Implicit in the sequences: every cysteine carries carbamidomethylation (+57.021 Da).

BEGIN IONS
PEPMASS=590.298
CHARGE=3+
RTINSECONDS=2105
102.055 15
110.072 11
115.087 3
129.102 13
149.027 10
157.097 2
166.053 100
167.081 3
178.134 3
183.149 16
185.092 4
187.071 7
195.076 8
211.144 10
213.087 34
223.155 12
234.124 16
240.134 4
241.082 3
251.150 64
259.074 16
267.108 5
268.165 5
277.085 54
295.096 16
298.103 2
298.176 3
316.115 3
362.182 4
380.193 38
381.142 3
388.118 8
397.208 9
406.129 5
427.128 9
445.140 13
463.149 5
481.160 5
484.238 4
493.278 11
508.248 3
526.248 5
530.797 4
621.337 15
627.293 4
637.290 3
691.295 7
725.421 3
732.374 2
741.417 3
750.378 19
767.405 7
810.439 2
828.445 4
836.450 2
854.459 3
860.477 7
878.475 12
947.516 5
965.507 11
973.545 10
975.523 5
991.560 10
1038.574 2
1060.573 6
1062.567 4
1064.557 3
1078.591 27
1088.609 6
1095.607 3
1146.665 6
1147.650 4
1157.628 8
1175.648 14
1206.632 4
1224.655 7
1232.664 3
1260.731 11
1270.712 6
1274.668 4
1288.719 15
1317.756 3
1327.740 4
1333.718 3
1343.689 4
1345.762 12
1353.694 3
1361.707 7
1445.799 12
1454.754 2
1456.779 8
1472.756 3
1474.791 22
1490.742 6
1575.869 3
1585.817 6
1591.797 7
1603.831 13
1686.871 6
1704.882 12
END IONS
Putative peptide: LHELQEKLSPLGEEM(ox) (confidence 99%)
Molecular formula: C76H125N19O27S | Monoisotopic mass: 1767.8713 Da | Intensity explained: 68% | Backbone bonds with an ion: 13 of 14 | Protein: Apolipoprotein A-I (APOA1, P02647) | Species: Homo sapiens | Measured neutral mass: 1767.872 Da | Residues whose order the peaks leave open: L1-H2
Interpreted peaks:
- y1, 166.053
- y2, 295.096
- y4, 481.160
- y6, 691.295
- b2, 251.150
- b3, 380.193
- b4, 493.278
- b5, 621.337
- b6, 750.378
- b7, 878.475
- b8, 991.560
- b9, 1078.591
- b10, 1175.648
- b11, 1288.719
- b12, 1345.762
- b13, 1474.791
- b14, 1603.831
- y2-H2O, 277.085
- y3-H2O, 406.129
- y4-H2O, 463.149
- y14-CH4SO, 1591.797
- b3-H2O, 362.182
- b6-H2O, 732.374
- b8-H2O, 973.545
- b9-H2O, 1060.573
- b9-H2O^2, 530.797
- b10-H2O, 1157.628
- b11-H2O, 1270.712
- b12-H2O, 1327.740
- b13-H2O, 1456.779
- b14-H2O, 1585.817
- a2, 223.155
- a10, 1147.650
- a11, 1260.731
- a12, 1317.756
- internal-SP-CO, 157.097
- internal-SP-H2O, 167.081
- internal-PL-CO, 183.149
- internal-SP, 185.092
- internal-GE, 187.071
- internal-PL, 211.144
- internal-HE, 267.108
- internal-PLG, 268.165
- internal-GEE-H2O, 298.103
- internal-LSP, 298.176
- internal-GEE, 316.115
- internal-PLGE, 397.208
- internal-HELQ, 508.248
- internal-PLGEE, 526.248
- imm(E), 102.055
- imm(H), 110.072

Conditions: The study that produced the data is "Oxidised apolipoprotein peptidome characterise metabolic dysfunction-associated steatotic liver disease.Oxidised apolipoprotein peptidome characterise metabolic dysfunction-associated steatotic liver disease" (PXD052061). Species: Homo sapiens. Experimental condition: material: serum. The peptides were analyzed without enzymatic digestion. The instrument used was Q Exactive.